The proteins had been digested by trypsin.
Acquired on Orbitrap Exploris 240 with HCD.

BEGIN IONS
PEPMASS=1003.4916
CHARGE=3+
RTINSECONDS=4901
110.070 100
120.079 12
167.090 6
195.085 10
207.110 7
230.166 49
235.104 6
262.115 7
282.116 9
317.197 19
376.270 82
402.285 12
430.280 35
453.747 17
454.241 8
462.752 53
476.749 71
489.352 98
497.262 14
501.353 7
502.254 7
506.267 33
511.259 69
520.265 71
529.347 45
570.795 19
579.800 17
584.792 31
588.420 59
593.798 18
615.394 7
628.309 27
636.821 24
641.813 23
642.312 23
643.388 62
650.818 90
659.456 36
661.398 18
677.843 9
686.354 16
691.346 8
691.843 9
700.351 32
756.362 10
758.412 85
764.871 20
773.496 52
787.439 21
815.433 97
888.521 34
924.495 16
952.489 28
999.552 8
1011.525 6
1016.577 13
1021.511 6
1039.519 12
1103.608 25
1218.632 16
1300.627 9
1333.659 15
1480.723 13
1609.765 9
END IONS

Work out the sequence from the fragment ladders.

Neutral precursor mass: 3007.453 Da, from m/z 1003.4916 at charge 3+.

y series (read from the C-terminus; start 19.018, water plus a proton):
y1 376.270: +357.252 = K(+229.16)
y2 489.352: +113.082 = L/I
y3 588.420: +99.068 = V
y4 659.456: +71.036 = A
y5 773.496: +114.040 = N
y6 888.521: +115.025 = D
y7 1016.577: +128.056 = Q
y8 1103.608: +87.031 = S
y9 1218.632: +115.024 = D
y10 1333.659: +115.027 = D
y11 1480.723: +147.064 = F
y12 1609.765: +129.042 = E
The last y ion falls 1398.70 short of MH+, which corresponds to a stretch that the mass alone does not identify

b ladder as read from the N-terminus, with a proton (1.007) as the base:
b1 317.197: +316.190 = S with the terminal +229.16
b2 430.280: +113.083 = L/I
b3 529.347: +99.067 = V
b4 643.388: +114.041 = N
b5 758.412: +115.024 = perhaps D
b6 815.433: +57.021 = G
b7 952.489: +137.056 = H
b8 1039.519: +87.030 = S
b10 1300.627: +261.108 = a gap that fits F + N (order open)

Between the cleavages of b 1300.627 and y 1609.765, by the precursor mass: 99.08 = V

Combined: (+229.16)-SLVN[115.024 Da]GHS[261.108 Da]VEFDDSQDNAVLK(+229.16). These steps give only the mass of each gap. Leu and Ile weigh the same, so both are written L.

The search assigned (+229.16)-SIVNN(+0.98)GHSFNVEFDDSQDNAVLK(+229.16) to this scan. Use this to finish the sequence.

- N(+0.98): calculated 115.027, observed 115.024
- FN: calculated 261.111, observed 261.108
The whole peptide comes to 3007.493 Da, against 3007.453 measured.

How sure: secure, 99%
Assigned peaks:
| m/z | ion |
|---|---|
| 376.270 | y1 +K(+229.16) |
| 489.352 | y2 +L |
| 588.420 | y3 +V |
| 659.456 | y4 +A |
| 773.496 | y5 +N |
| 888.521 | y6 +D |
| 1016.577 | y7 +Q |
| 1103.608 | y8 +S |
| 1218.632 | y9 +D |
| 1333.659 | y10 +D |
| 1480.723 | y11 +F |
| 1609.765 | y12 +E |
| 317.197 | b1 +(+229.16)-S |
| 430.280 | b2 +I |
| 529.347 | b3 +V |
| 643.388 | b4 +N |
| 758.412 | b5 +N(+0.98) |
| 815.433 | b6 +G |
| 952.489 | b7 +H |
| 476.749 | b7^2+ |
| 1039.519 | b8 +S |
| 520.265 | b8^2+ |
| 593.798 | b9^2+ +F |
| 1300.627 | b10 +N |
| 650.818 | b10^2+ |
| 700.351 | b11^2+ +V |
| 764.871 | b12^2+ +E |
| 999.552 | y7-NH3 |
| 1021.511 | b8-H2O |
| 511.259 | b8-H2O^2+ |
| 584.792 | b9-H2O^2+ |
| 641.813 | b10-H2O^2+ |
| 691.346 | b11-H2O^2+ |
| 691.843 | b11-NH3^2+ |
| 756.362 | b12-NH3^2+ |
| 402.285 | a2 |
| 501.353 | a3 |
| 615.394 | a4 |
| 787.439 | a6 |
| 924.495 | a7 |
| 1011.525 | a8 |
| 167.090 | internal-GH-CO |
| 195.085 | internal-GH |
| 207.110 | internal-SF-CO |
| 235.104 | internal-SF |
| 262.115 | internal-FN |
| 282.116 | internal-GHS |
| 110.070 | imm H |
| 120.079 | imm F |
| 230.166 | whole tag |
| 642.312 | b10-H2O^2+ M+1 |